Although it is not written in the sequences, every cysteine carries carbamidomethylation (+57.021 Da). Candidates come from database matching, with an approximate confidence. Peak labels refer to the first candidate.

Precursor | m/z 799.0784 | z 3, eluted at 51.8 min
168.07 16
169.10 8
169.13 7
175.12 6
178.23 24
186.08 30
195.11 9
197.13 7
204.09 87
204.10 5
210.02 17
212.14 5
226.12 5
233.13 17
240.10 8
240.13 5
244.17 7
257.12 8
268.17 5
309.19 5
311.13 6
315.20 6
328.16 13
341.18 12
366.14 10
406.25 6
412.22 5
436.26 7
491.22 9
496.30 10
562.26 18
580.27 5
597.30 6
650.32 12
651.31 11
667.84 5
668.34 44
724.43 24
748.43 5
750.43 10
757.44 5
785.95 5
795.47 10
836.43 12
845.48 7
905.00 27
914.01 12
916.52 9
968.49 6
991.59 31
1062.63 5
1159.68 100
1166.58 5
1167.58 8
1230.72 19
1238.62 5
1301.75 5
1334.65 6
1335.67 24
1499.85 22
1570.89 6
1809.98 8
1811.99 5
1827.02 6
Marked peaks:
244.17,y2 +PK
315.20,y3 +A
724.43,y8
795.47,y9 +A
991.59,y11 +PV
496.30,y11²⁺
1062.63,y12 +A
1159.68,y13 +P
1230.72,y14 +A
1301.75,y15 +A
1499.85,y17 +PT
750.43,y17²⁺
1570.89,y18 +A
785.95,y18²⁺
257.12,b2 +QQ
328.16,b3 +A
597.30,b6 +PTA
668.34,b7 +A
836.43,b9 +PA
240.10,b2-NH3
311.13,b3-NH3
580.27,b6-NH3
650.32,b7-H2O
651.31,b7-NH3
168.07,ox HexNAc-2H2O
186.08,ox HexNAc-H2O
204.09,ox HexNAc
366.14,ox HexHexNAc
914.01,Y0²⁺
1827.02,Y0
169.10,internal-AP
169.13,internal-PV-CO
197.13,internal-PV
240.13,internal-AAP
268.17,internal-APV
341.18,internal-APTA
436.26,internal-PAPVA
Likeliest peptide: QQAPT[Glycan:O-HexNAc2Hex1]AAPAPVAPAAAVAPK
Conf.: high, 90%
Molecular formula: C104H171N25O39
Calculated monoisotopic mass: 2394.2166 Da

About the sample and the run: The biological source of the sample is Magallana hongkongensis. Enzyme used for proteolysis: trypsin. Spectra from Orbitrap Fusion Lumos, fragmentation method HCD.